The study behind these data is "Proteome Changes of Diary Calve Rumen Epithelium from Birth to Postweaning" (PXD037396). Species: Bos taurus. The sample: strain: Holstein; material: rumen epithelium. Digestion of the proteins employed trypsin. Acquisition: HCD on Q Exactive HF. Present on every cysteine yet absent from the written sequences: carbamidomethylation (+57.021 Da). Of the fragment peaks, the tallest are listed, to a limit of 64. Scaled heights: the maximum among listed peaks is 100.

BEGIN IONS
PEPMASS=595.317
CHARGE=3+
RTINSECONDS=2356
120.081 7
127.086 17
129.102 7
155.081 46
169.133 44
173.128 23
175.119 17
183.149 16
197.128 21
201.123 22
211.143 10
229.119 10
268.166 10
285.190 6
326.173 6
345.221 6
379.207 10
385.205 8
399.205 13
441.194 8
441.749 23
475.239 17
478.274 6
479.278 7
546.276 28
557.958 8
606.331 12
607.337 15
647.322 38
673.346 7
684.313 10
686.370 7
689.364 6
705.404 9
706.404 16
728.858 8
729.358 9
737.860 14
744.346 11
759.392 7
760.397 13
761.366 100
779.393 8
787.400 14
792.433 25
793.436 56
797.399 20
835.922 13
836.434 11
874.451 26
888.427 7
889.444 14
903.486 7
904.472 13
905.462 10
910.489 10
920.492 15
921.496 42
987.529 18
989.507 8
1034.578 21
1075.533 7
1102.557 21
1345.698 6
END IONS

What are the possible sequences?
{"IPVEDKDLINTANWR": "very high, 99%"}

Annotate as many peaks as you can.
int(PV-CO): 169.133
y1: 175.119
a2: 183.149
int(PV): 197.128
int(VE-CO): 201.123
b2: 211.143
int(VE): 229.119
b7^2: 399.205
int(PVED): 441.194
y3: 475.239
y4: 546.276
y5: 647.322
y11^2: 673.346
int(PVEDKD): 684.313
y12-H2O^2: 728.858
y12-NH3^2: 729.358
y12^2: 737.860
y6-NH3: 744.346
y6: 761.366
b7-H2O: 779.393
y13^2: 787.400
b7: 797.399
y14^2: 835.922
y7: 874.451
b8: 910.489
y8: 987.529
y9: 1102.557
y11: 1345.698
Another precursor seems to contribute: GPLQSVQVFGR [z=2] - b2 155.081, b3 268.166, y3 379.207, y4 478.274, y5 606.331, y6 705.404, y7 792.433, y8 920.492